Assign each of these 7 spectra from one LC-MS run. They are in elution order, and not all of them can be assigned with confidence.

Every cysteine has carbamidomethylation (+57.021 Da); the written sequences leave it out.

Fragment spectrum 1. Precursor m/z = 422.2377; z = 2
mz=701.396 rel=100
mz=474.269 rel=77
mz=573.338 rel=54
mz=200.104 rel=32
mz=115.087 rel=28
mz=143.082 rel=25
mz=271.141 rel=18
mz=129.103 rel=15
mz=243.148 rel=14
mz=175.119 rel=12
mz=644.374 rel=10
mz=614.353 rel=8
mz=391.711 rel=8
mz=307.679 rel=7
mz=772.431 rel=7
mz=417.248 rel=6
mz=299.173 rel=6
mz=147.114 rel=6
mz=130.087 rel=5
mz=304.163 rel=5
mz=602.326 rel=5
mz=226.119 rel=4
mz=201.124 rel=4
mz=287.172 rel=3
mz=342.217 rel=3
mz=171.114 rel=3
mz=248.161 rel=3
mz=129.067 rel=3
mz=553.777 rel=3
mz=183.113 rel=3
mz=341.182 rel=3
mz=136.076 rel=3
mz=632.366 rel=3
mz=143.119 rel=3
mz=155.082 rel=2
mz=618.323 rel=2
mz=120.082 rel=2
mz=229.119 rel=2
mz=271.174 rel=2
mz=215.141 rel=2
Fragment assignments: {"y(1) +R": 175.12, "y(2) +E": 304.16, "y(3) +L": 417.25, "y(4) +G": 474.27, "y(5) +V": 573.34, "y(5)^2": 287.17, "y(6) +A": 644.37, "y(7) +G": 701.40, "y(8) +A": 772.43, "b(2) +AA": 143.08, "b(3) +G": 200.10, "b(4) +A": 271.14, "a(2)": 115.09, "a(4)": 243.15, "int AG": 129.07, "int AV-CO": 143.12, "int AV": 171.11, "int AGAV": 299.17}
Sequence: AAGAVGLER
Certainty: very strong, 99%
Precursor mass error: -0.2 ppm | Matched intensity: 81% | Bond coverage: 8 of 8 | Neutral mass: 842.461 Da

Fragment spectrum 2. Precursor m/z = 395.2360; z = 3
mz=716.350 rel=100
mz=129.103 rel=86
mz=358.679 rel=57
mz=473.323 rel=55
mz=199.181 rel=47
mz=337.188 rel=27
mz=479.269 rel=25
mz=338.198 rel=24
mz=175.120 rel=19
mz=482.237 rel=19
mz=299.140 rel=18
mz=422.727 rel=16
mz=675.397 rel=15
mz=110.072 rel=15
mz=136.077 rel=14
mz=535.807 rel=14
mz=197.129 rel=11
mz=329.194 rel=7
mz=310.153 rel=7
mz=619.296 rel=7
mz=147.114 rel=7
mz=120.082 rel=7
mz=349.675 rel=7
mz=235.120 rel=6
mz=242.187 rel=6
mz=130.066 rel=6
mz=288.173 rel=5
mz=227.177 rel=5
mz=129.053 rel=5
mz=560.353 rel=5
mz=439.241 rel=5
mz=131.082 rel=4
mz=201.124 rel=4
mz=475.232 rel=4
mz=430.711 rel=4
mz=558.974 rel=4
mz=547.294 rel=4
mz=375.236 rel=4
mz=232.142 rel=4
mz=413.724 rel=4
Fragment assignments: {"y(1) +R": 175.12, "y(2) +G": 232.14, "y(4) +SY": 482.24, "y(5) +H": 619.30, "y(5)^2": 310.15, "y(6) +P": 716.35, "y(6)^2": 358.68, "y(7)^2 +K": 422.73, "y(8)^2 +L": 479.27, "y(9)^2 +L": 535.81, "b(2) +LL": 227.18, "y(6)-H2O^2": 349.68, "y(7)-H2O^2": 413.72, "a(2)": 199.18, "int PH": 235.12, "int LK": 242.19, "imm. H": 110.07, "imm. Y": 136.08}
Sequence: LLLKPHSYGR
Certainty: very strong, 99%
Precursor mass error: -1.0 ppm | Matched intensity: 54% | Bond coverage: 8 of 9 | Neutral mass: 1182.686 Da

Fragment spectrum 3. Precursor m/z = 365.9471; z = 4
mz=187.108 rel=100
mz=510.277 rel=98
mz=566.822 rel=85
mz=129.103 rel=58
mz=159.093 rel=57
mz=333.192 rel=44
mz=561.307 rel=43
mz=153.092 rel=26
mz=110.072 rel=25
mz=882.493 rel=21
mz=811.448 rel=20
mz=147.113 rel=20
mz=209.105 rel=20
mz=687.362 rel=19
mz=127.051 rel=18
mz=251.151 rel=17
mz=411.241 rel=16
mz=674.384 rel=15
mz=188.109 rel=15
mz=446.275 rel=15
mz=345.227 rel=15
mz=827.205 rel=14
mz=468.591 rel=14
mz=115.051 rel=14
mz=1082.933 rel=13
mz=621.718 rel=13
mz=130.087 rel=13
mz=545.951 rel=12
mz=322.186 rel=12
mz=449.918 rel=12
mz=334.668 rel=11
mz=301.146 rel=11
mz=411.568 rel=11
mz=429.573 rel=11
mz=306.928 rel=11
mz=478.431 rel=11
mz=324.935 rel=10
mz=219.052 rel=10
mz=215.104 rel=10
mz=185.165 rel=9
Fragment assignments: {"y(1) +K": 147.11, "y(2) +W": 333.19, "y(3) +I": 446.28, "y(4) +D": 561.31, "y(5) +L": 674.38, "y(6) +H": 811.45, "y(7) +A": 882.49, "y(8)^2 +H": 510.28, "y(9)^2 +L": 566.82, "y(10)^3 +V": 411.24, "y(12)^3 +GD": 468.59, "b(2) +GG": 115.05, "y(1)-H2O": 129.10, "y(1)-NH3": 130.09, "int DV-CO": 187.11, "int HA": 209.11, "int DV": 215.10, "int LH": 251.15, "imm. H": 110.07, "imm. W": 159.09}
Sequence: GGDVLHAHLDIWK
Certainty: very strong, 99%
Precursor mass error: +1.4 ppm | Matched intensity: 73% | Bond coverage: 12 of 12 | Neutral mass: 1459.759 Da

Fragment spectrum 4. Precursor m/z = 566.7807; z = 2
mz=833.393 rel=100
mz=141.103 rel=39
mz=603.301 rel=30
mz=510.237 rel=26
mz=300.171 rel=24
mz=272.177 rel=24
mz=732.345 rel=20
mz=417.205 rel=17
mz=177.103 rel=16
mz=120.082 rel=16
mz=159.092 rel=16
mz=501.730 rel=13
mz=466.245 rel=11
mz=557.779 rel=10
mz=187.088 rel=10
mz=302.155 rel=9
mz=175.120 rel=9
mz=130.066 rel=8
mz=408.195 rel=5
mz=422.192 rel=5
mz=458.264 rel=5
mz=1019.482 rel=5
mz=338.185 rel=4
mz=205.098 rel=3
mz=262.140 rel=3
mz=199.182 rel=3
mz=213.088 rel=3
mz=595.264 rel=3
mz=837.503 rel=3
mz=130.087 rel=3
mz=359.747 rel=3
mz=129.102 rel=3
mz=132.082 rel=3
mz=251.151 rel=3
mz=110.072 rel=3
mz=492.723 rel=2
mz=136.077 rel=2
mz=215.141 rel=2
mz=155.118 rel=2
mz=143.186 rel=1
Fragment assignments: {"y(1) +R": 175.12, "y(2) +Y": 338.19, "y(3) +Q": 466.25, "y(4) +H": 603.30, "y(4)^2": 302.16, "y(5) +E": 732.35, "y(6) +T": 833.39, "y(6)^2": 417.21, "y(7) +W": 1019.48, "y(7)^2": 510.24, "b(2) +LW": 300.17, "y(6)-H2O^2": 408.20, "y(7)-NH3^2": 501.73, "a(2)": 272.18, "p-H2O^2": 557.78, "imm. H": 110.07, "imm. Y": 136.08, "imm. W": 159.09}
Sequence: LWTEHQYR
Certainty: very strong, 99%
Precursor mass error: +0.6 ppm | Matched intensity: 70% | Bond coverage: 7 of 7 | Neutral mass: 1131.547 Da

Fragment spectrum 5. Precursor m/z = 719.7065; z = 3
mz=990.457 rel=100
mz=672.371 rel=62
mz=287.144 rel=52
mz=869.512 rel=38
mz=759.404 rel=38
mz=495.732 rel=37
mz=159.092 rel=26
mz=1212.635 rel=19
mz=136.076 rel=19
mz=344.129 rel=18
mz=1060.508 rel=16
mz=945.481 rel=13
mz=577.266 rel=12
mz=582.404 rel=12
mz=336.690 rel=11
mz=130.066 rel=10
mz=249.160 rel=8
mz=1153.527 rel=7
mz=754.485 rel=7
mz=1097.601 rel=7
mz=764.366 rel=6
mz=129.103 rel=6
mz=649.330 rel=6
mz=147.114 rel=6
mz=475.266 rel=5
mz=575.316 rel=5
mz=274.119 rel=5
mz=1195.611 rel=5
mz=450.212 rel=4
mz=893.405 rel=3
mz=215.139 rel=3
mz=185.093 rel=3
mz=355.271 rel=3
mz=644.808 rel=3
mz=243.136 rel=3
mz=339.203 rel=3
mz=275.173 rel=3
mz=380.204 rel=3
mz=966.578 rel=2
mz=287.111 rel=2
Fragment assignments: {"y(1) +K": 147.11, "y(2) +Q": 275.17, "y(5) +SNV": 575.32, "y(6) +P": 672.37, "y(6)^2": 336.69, "y(7) +S": 759.40, "y(7)^2": 380.20, "y(8) +W": 945.48, "y(9) +D": 1060.51, "y(11)^2 +PM": 644.81, "b(3) +KLL": 355.27, "b(5) +NI": 582.40, "b(7) +TA": 754.49, "b(8) +D": 869.51, "b(9) +P": 966.58, "b(10) +M": 1097.60, "b(11) +D": 1212.64, "y(1)-H2O": 129.10, "y(16)-NH3^2": 893.41, "b(9)-NH3^2": 475.27, "b(11)-NH3": 1195.61, "int SP": 185.09, "int IT": 215.14, "int WS": 274.12, "int DPM": 344.13, "imm. W": 159.09}
Sequence: KLLNITADPMDWSPSNVQK
Certainty: very strong, 99%
Precursor mass error: +1.9 ppm | Matched intensity: 55% | Bond coverage: 12 of 18 | Neutral mass: 2156.098 Da

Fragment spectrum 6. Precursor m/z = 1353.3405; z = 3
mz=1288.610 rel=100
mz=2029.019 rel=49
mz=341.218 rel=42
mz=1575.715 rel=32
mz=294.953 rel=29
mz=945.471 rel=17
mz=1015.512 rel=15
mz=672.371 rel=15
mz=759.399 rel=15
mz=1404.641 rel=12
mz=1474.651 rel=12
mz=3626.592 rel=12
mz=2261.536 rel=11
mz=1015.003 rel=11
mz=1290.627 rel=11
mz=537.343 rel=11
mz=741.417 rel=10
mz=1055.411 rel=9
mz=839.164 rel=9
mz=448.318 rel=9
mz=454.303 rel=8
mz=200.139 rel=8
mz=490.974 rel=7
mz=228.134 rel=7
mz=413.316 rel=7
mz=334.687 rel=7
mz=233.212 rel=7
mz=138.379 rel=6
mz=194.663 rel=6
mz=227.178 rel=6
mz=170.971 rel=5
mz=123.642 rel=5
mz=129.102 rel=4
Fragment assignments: {"y(6)": 672.37, "y(7) +S": 759.40, "y(8) +W": 945.47, "y(11) +PMD": 1288.61, "y(13) +AD": 1474.65, "y(14) +T": 1575.72, "y(18)": 2029.02, "y(18)^2": 1015.00, "b(18)^2": 1015.51, "y(1)-H2O": 129.10, "int LN-CO": 200.14, "int LL": 227.18, "int LN": 228.13, "int LLN": 341.22, "int LLNI": 454.30}
Sequence: (ac)-VQSMVVGEVLKDIETACKLLNITADPMDWSPSNVQK
Certainty: very weak, 30%
Also possible: VQSMVVGEVLKDIETACK(ac)LLNITADPMDWSPSNVQK - very weak, 25%; another sequence or form - weak, 45%
Neutral mass: 4057.000 Da

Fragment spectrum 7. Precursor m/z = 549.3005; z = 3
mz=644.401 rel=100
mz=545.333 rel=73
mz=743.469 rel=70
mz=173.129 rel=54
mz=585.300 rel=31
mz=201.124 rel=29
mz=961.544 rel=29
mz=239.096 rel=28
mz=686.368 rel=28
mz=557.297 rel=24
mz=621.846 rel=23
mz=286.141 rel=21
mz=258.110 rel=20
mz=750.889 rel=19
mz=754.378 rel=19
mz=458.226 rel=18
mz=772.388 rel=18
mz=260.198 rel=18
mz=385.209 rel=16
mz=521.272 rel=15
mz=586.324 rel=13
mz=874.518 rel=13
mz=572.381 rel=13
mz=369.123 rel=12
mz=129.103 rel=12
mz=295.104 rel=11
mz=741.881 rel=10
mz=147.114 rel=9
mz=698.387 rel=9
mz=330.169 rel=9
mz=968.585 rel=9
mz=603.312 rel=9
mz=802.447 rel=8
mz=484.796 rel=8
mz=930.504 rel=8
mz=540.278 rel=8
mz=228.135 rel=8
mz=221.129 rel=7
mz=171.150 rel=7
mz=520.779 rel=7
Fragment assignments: {"y(1) +K": 147.11, "y(2) +L": 260.20, "y(5) +GEV": 545.33, "y(6) +V": 644.40, "y(7) +V": 743.47, "y(8) +M": 874.52, "y(9) +S": 961.54, "b(2) +SL": 201.12, "b(3) +E": 330.17, "b(4) +Q": 458.23, "b(5) +V": 557.30, "b(7) +QS": 772.39, "y(1)-H2O": 129.10, "y(11)-NH3^2": 586.32, "b(7)-H2O": 754.38, "a(2)": 173.13, "int QV": 228.14, "int EQ": 258.11, "int VGE": 286.14, "int VVGE": 385.21}
Sequence: SLEQVQSMVVGEVLK
Certainty: very strong, 99%
Precursor mass error: +2.4 ppm | Matched intensity: 68% | Bond coverage: 11 of 14 | Neutral mass: 1644.880 Da

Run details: Derived from Homo sapiens. Peptide fragmentation: HCD.